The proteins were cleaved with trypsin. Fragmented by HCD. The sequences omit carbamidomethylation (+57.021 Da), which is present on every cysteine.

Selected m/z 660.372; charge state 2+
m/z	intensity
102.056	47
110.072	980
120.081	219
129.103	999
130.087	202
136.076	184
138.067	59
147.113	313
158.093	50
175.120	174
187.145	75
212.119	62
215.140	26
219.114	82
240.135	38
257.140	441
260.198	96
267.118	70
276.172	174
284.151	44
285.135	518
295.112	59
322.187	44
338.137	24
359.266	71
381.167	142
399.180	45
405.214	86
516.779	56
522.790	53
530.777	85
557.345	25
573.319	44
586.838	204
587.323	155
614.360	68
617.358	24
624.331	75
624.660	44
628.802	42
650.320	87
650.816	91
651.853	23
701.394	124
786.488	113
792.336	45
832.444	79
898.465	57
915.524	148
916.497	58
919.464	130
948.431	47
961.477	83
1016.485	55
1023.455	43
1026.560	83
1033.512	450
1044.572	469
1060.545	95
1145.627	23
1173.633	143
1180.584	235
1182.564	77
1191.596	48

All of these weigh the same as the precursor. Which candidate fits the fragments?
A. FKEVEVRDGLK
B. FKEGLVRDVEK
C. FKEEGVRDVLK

The answer is FKEEGVRDVLK, option C. Matched ions (b and y): 12 for A, 9 for B and 15 for C.

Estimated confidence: 99%
Assignments:
| m/z | ion |
|---|---|
| 129.103 | y1-H2O |
| 1044.572 | y9 |
| 147.113 | y1 |
| 120.081 | imm(F) |
| 586.838 | y10²⁺ |
| 130.087 | y1-NH3 |
| 276.172 | b2 |
| 587.323 | b10²⁺ |
| 915.524 | y8 |
| 1173.633 | b10 |
| 786.488 | y7 |
| 260.198 | y2 |
| 1060.545 | b9 |
| 405.214 | b3 |
| 530.777 | b9²⁺ |
| 961.477 | b8 |
| 1026.560 | y9-H2O |
| 359.266 | y3 |
| 522.790 | y9²⁺ |
| 102.056 | imm(E) |
| 651.853 | prec-NH3²⁺ |